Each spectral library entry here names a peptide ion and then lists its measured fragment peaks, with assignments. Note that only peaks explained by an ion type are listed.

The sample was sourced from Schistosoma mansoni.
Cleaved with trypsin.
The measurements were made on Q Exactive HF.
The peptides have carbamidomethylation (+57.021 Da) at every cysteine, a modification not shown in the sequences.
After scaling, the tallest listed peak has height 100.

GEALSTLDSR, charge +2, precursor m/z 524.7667
<peaks>
- 74.060 (5) <immonium T>
- 84.045 (9) <immonium E-H2O>
- 86.097 (77) <immonium L/I>
- 88.040 (7) <immonium D>
- 102.055 (5) <immonium E>
- 157.133 (11) <internal-AL-CO>
- 158.092 (3) <y1-NH3>
- 159.076 (19) <a2>
- 175.119 (11) <y1>
- 183.113 (4) <internal-LS-H2O>
- 185.128 (6) <internal-AL>
- 187.071 (46) <b2>
- 201.123 (61) <internal-LS>
- 229.117 (6) <internal-LD>
- 245.124 (3) <y2-NH3>
- 258.108 (30) <b3>
- 262.150 (47) <y2>
- 377.179 (9) <y3>
- 490.261 (7) <y4>
- 591.311 (18) <y5>
- 660.335 (3) <y6-H2O>
- 661.321 (2) <y6-NH3>
- 678.340 (100) <y6>
- 774.396 (3) <y7-NH3>
- 791.424 (31) <y7>
- 862.461 (27) <y8>
</peaks>
Confidence in the match: almost certain